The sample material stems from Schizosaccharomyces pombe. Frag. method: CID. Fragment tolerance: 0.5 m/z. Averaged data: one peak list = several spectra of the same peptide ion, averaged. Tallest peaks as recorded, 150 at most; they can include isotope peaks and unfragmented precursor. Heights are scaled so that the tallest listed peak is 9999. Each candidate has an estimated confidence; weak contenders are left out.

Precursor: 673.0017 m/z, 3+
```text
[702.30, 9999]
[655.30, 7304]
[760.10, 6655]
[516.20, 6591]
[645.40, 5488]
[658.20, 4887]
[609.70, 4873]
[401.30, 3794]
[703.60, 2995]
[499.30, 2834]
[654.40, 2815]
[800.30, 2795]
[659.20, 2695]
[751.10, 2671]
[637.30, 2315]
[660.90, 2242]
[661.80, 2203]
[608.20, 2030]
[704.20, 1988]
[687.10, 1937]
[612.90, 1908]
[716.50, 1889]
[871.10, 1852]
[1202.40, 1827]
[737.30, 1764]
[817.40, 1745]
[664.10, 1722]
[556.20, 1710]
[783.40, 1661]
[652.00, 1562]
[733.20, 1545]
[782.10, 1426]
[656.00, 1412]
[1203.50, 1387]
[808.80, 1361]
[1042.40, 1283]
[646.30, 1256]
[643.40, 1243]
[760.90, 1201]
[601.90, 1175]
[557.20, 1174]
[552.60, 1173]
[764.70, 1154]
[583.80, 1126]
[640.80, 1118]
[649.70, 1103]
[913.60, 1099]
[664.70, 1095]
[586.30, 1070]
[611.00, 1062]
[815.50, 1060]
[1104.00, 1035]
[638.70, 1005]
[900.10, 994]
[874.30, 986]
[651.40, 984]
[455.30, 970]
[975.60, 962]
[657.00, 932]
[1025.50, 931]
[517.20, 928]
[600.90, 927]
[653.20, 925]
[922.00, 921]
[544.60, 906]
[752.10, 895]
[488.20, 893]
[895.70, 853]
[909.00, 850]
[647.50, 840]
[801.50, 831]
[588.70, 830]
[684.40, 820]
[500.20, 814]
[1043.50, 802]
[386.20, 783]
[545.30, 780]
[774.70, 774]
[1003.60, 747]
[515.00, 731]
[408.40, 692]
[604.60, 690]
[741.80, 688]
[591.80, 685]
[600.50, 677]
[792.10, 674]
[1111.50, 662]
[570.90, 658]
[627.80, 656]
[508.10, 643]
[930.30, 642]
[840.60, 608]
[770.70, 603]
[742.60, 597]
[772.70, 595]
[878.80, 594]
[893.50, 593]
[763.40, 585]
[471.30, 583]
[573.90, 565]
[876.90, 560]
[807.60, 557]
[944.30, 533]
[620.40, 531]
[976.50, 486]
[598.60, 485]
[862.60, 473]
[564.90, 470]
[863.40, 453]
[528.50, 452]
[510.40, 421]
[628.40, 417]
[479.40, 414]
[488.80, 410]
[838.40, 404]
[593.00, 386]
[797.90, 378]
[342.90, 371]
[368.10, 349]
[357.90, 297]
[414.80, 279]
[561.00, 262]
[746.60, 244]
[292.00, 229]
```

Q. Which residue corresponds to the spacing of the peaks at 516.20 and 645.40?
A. The peaks are 129.20 apart, matching glutamate (E) with residue mass 129.04.

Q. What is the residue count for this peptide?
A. Residues: 18.

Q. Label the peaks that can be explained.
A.
mz,ion
401.30,y3 +PER
516.20,y4 +D
645.40,y5 +E
702.30,y6 +G
815.50,y7 +L
609.70,y10²⁺ +LEC[Carbamidomethyl]
716.50,y12²⁺ +TI
760.10,y13²⁺ +S
909.00,y16²⁺ +NAI
386.20,b4
499.30,b5 +I
586.30,b6 +S
913.60,b9 +TIL
601.90,b11²⁺ +EC[Carbamidomethyl]
658.20,b12²⁺ +L
808.80,b15²⁺ +GED
922.00,b17²⁺ +PE
783.40,b8-NH3
687.10,b13²⁺ or b7
500.20,b5 13C
517.20,y4 13C
646.30,y5 13C

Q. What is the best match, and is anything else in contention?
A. ISNAISTILEC[Carbamidomethyl]LGEDPER
Estimated probability: 99%